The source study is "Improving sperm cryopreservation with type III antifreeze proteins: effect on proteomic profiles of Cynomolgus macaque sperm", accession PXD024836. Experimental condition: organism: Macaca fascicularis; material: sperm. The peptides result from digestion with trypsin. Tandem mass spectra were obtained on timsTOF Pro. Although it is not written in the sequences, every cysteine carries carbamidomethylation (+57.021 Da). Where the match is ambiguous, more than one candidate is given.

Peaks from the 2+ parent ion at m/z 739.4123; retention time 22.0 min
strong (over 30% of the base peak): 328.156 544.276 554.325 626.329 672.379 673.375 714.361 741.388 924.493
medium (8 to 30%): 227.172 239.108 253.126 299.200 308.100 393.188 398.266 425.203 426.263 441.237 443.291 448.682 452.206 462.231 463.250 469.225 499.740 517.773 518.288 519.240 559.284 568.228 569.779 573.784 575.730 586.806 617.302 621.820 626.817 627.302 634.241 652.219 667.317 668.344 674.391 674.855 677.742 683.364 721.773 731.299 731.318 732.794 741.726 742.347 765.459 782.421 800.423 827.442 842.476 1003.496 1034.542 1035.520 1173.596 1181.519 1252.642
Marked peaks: y2 +PH at 253.126, y5 +VHQ at 617.302, y6 +P at 714.361, y7 +L at 827.442, y8 +P at 924.493, y11++ +AQQ at 626.329, b2 +LL at 227.172, b4 +AQ at 426.263, b5 +Q at 554.325, y9-NH3 at 1035.520, internal AQQ at 328.156, internal LAQQ at 441.237
Peptide call: LLAQQPLPVHQPH
Est. probability: 99%
PTMs: none
Formula: C68H108N20O17
Mass error: -6.8 ppm
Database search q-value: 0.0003
Measured neutral mass: 1476.810 Da
Termini: one end was not made by the enzyme